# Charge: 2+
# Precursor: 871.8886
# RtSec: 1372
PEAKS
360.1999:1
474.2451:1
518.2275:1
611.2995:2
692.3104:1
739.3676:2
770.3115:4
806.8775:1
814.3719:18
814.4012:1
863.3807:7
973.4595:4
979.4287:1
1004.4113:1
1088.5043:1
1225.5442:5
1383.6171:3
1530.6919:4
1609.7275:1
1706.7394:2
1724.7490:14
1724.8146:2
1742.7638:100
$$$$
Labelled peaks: [(360.1999, "y3 +NAR"), (474.2451, "y4 +N"), (611.2995, "y5 +H"), (739.3676, "y7 +GA"), (973.4595, "y9 +SF"), (1088.5043, "y10 +D"), (1225.5442, "y11 +H"), (1383.6171, "y13 +GT"), (692.3104, "y13^2"), (1530.6919, "y14 +F"), (814.3719, "y15^2 +P"), (518.2275, "b5"), (770.3115, "b7 +HD"), (1004.4113, "b9 +SF"), (1609.7275, "y15-18"), (863.3807, "prec-17^2"), (1742.7638, "prec")]
Call: DPFGTHDSFGAHNNAR
Match confidence: high, 99%
Modified residues: none; Precursor mass error: +4.0 ppm; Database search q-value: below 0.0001; Source protein: Lysine--tRNA ligase (lysS, B8GXH3); Protein's organism: Caulobacter vibrioides

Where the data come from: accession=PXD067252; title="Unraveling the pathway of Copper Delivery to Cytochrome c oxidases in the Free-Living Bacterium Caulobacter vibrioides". The sample was prepared from Caulobacter vibrioides NA1000. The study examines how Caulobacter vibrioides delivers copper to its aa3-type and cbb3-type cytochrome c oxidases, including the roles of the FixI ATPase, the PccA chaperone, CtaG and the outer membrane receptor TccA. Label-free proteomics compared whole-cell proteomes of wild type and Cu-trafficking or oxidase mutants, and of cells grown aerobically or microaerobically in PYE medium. Proteins were proteolysed with trypsin. The mass spectrometer used for acquisition was timsTOF Pro.